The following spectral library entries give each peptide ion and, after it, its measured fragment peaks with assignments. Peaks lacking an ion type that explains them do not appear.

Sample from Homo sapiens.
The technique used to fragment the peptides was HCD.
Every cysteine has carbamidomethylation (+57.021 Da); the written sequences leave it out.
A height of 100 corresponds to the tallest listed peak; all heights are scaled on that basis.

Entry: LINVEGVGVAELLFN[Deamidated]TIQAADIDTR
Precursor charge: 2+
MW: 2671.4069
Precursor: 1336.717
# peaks
1791.913	89 (y16+)
1720.874	38 (y15+)
1591.840	36 (y14+)
1478.749	56 (y13+)
1365.678	66 (y12+)
1218.594	46 (y11+)
889.436	17 (y8+)
782.443	15 (b8+)
761.381	21 (y7+)
725.419	12 (b7+)
708.390	10 (b7-NH3+)
690.343	16 (y6+)
619.306	16 (y5+)
504.277	22 (y4+)
456.246	18 (INVE internal)
440.286	15 (b4+)
391.194	13 (y3+)
357.178	11 (GVAE internal)
341.218	40 (b3+)
276.167	100 (y2+)
175.119	11 (y1+)
120.081	16 (immonium F)
How sure: 85%

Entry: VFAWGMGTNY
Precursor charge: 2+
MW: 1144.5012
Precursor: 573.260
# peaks
692.328	9 (b6+)
642.257	4 (y6+)
625.231	7 (y6-NH3+)
561.284	10 (b5+)
504.263	4 (b4+)
476.267	11 (a4+)
462.215	9 (FAWG internal)
437.173	3 (y4-NH3+)
436.182	12 (y4-H2O+)
318.181	38 (b3+)
315.144	13 (AWG internal)
296.125	19 (y2+)
279.098	16 (y2-NH3+)
278.115	7 (y2-H2O+)
273.120	7 (GTN internal)
258.124	13 (AW internal)
255.109	9 (GTN-H2O internal)
247.145	70 (b2+)
244.109	8 (WG internal)
230.130	8 (AW-CO internal)
219.150	79 (a2+)
219.116	5 (FA internal)
216.099	7 (TN internal)
198.088	7 (TN-H2O internal)
182.082	46 (y1+)
159.092	43 (immonium W)
159.077	9 (GT internal)
141.066	9 (GT-H2O internal)
136.076	100 (immonium Y)
131.082	4 (GT-CO internal)
120.081	50 (immonium F)
How sure: 99%

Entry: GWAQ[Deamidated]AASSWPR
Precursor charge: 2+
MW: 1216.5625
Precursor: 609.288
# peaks
974.468	100 (y9+)
903.434	51 (y8+)
774.385	80 (y7+)
703.354	73 (y6+)
632.317	56 (y5+)
315.143	11 (b3+)
272.169	13 (y2+)
244.108	67 (b2+)
216.113	49 (a2+)
201.087	11 (AQ[Deamidated] internal)
175.118	13 (y1+)
159.076	14 (AS internal)
How sure: 99%

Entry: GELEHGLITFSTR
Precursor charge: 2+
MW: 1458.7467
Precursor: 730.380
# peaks
1160.605	15 (y10+)
1031.563	43 (y9+)
894.504	100 (y8+)
849.444	7 (b8+)
837.483	19 (y7+)
736.360	11 (b7+)
724.397	26 (y6+)
721.377	9 (precursor-H2O++)
708.367	6 (a7+)
637.347	8 (y11++)
623.278	9 (b6+)
611.315	27 (y5+)
580.805	7 (y10++)
571.798	3 (y10-H2O++)
566.256	21 (b5+)
538.262	19 (a5+)
516.285	45 (y9++)
510.266	7 (y4+)
429.197	2 (b4+)
363.197	3 (y3+)
324.130	2 (EHG internal)
308.172	4 (HGL internal)
300.155	15 (b3+)
267.108	6 (EH internal)
249.098	3 (EH-H2O internal)
243.133	7 (EL internal)
215.138	2 (IT internal)
197.128	2 (IT-H2O internal)
195.088	9 (HG internal)
187.071	19 (b2+)
175.119	11 (y1+)
159.076	5 (a2+)
120.081	6 (immonium F)
112.087	2 (immonium R-NH3)
110.072	45 (immonium H)
102.055	5 (immonium E)
How sure: 99%

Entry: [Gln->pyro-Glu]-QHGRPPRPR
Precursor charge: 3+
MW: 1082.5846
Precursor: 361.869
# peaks
622.377	5 (y5+)
605.352	12 (y5-NH3+)
525.327	4 (y4+)
508.300	11 (y4-NH3+)
462.221	12 (b4+)
455.242	3 (b8++)
445.194	10 (b4-NH3+)
418.254	9 (y7++)
409.741	76 (y7-NH3++)
406.717	5 (b7++)
398.203	3 (b7-NH3++)
381.231	6 (y6-NH3++)
356.193	100 (precursor-NH3+++)
355.866	10 (precursor-H2O+++)
324.859	3 (y8+++)
311.693	39 (y5++)
306.120	6 (b3+)
303.180	10 (y5-NH3++)
272.172	15 (y2+)
255.145	3 (y2-NH3+)
249.098	30 (b2+)
231.614	9 (b4++)
221.103	48 (a2+)
214.130	3 (GR internal)
175.119	23 (y1+)
158.093	3 (y1-NH3+)
How sure: 99%

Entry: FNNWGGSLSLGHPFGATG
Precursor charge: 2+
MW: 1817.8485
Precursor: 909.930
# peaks
1257.623	38 (y14+)
1200.603	15 (y13+)
1056.545	12 (y11+)
943.464	22 (y10+)
856.431	13 (y9+)
743.345	17 (y8+)
686.319	10 (y7+)
668.311	11 (y7-H2O+)
659.252	7 (b6-NH3+)
602.233	8 (b5-NH3+)
549.266	76 (y6+)
545.212	6 (b4-NH3+)
531.252	8 (y6-H2O+)
474.233	7 (PFGAT internal)
452.213	7 (y5+)
395.203	13 (SLGH internal)
376.161	48 (b3+)
373.187	18 (PFGA internal)
359.135	19 (b3-NH3+)
358.151	7 (b3-H2O+)
302.150	14 (PFG internal)
301.130	13 (NW internal)
273.134	34 (NW-CO internal)
262.118	100 (b2+)
245.128	11 (PF internal)
245.092	20 (b2-NH3+)
235.118	7 (HP internal)
229.093	18 (NN internal)
217.133	12 (PF-CO internal)
195.087	7 (GH internal)
177.087	8 (y2+)
159.092	27 (immonium W)
120.081	69 (immonium F)
110.071	14 (immonium H)
How sure: 99%